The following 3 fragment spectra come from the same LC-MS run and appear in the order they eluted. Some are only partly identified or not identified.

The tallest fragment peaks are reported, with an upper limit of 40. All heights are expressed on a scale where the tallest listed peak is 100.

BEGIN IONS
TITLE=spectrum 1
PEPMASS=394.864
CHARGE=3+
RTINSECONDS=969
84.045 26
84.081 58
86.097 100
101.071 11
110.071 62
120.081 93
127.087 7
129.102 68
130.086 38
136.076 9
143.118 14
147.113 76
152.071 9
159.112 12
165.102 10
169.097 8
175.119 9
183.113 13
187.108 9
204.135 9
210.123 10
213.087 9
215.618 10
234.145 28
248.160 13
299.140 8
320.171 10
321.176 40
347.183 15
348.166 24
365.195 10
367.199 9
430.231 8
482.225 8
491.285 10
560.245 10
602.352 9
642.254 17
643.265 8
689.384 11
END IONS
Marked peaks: -
Top hit: none found

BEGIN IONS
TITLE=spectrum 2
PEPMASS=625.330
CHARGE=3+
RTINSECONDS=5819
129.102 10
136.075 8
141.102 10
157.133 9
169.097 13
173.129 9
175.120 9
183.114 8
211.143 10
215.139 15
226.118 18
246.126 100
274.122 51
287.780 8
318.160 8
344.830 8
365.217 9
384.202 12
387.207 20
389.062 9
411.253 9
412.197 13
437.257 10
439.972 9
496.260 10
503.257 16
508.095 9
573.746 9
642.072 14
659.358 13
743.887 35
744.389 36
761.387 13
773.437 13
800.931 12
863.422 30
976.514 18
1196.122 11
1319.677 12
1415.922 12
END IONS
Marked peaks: -
Top hit: not identified

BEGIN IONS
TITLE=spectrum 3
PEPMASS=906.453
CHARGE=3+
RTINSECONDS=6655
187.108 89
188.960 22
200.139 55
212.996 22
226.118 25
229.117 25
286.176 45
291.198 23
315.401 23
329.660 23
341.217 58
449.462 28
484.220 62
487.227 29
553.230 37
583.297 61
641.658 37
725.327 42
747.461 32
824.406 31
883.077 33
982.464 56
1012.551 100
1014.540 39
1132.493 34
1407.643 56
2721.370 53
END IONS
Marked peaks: -
Top hit: unknown

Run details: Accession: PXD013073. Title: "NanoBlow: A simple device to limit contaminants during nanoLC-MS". Sample source (organism): Mus musculus. The sample: material: brain tryptic digest; dose: 100 ng peptide injected. Digestion enzyme: trypsin. Data were collected with HCD fragmentation on Q Exactive.